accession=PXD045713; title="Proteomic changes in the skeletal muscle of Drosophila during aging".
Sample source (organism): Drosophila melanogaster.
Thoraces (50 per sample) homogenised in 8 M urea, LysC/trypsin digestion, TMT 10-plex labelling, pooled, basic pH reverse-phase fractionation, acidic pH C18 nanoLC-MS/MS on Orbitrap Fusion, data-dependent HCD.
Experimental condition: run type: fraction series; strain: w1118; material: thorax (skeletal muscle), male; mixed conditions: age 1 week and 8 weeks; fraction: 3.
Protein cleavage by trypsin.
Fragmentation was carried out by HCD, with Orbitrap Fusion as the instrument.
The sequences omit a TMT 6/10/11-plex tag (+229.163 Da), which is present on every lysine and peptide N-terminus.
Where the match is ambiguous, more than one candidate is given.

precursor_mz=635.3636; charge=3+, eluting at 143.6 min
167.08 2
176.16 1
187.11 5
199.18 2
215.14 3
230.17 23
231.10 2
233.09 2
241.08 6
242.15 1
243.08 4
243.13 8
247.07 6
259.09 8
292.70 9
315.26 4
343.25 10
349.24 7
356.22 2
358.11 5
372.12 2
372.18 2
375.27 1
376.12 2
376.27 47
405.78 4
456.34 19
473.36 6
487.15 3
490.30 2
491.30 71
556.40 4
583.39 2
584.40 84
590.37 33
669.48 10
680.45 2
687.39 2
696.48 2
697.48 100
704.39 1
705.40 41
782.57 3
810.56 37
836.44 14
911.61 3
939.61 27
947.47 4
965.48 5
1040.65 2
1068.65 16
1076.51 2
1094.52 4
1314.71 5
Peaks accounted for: 697.48: b4, 584.40: b3, 491.30: y2, 376.27: y1, 705.40: y4, 810.56: b5, 590.37: y3, 939.61: b6, 230.17: whole tag, 456.34: b2, 1068.65: b7, 836.44: y5, 343.25: b1, 669.48: a4, 243.13: internal-LE, 259.09: internal-EE, 241.08: internal-EE-H2O, 247.07: internal-MD, 965.48: y6, 358.11: internal-EMD-H2O, 1314.71: b9, 1094.52: y7, 556.40: a3, 315.26: a1, 947.47: y6-H2O, 911.61: a6, 215.14: internal-LE-CO, 782.57: a5, 231.10: internal-EE-CO, 1040.65: a7, 376.12: internal-EMD, 687.39: y4-H2O, 372.18: internal-LEE, 680.45: b4-NH3, 1076.51: y7-H2O, 356.22: internal-LLE, 242.15: internal-LQ
Assignment: LLQLLEEMDVDK - 99%
Calculated mass: 1903.0742 Da
Precursor error: -2.7 ppm
Intensity explained: 92%
Cleavages seen: 11 of 11
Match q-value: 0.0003
Protein match: Nuclear pore complex protein Nup205 (Nup205, Q8IQV9)
Protein's organism: Drosophila melanogaster
Order taken from the database: none